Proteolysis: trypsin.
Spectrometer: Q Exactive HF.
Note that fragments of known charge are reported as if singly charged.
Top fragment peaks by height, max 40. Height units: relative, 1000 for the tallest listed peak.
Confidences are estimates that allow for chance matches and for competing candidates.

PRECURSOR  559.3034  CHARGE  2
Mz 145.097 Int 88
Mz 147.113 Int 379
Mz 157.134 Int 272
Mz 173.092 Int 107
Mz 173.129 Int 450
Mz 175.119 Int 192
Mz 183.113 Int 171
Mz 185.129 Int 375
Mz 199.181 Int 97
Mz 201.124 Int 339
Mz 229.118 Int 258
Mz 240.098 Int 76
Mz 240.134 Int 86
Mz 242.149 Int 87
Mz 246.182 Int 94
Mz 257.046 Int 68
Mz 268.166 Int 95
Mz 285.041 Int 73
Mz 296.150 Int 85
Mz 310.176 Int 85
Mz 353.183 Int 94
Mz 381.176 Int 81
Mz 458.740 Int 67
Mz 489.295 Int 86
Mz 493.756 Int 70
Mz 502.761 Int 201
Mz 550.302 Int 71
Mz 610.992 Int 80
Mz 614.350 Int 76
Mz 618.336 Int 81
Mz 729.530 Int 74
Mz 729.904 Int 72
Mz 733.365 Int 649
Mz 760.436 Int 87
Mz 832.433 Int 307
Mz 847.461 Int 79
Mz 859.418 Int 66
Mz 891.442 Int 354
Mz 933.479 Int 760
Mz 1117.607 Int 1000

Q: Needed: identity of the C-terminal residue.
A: Lysine, written K.

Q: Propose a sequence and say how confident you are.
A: LATVDEWRK
How sure: 0.99
Runners-up: nothing close

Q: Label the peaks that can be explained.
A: y1 (147.113) | y3 (489.295) | y4 (618.336) | y5 (733.365) | y6 (832.433) | y7 (933.479) | y8++ (502.761) | b2 (185.129) | y8-H2O++ (493.756) | b3-H2O (268.166) | a2 (157.134) | prec-H2O++ (550.302) | prec (1117.607) | internal AT-CO (145.097) | internal AT (173.092) | internal TV-CO (173.129) | internal TV-H2O (183.113) | internal TV (201.124)

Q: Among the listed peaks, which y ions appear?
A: y1, y3, y4, y5, y6, y7 and y8.

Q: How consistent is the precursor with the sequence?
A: Theoretical m/z 559.3037; mass error -0.5 ppm.

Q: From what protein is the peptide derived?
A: N-acylneuraminate cytidylyltransferase (Cmas, Q99KK2), residues 349 to 357.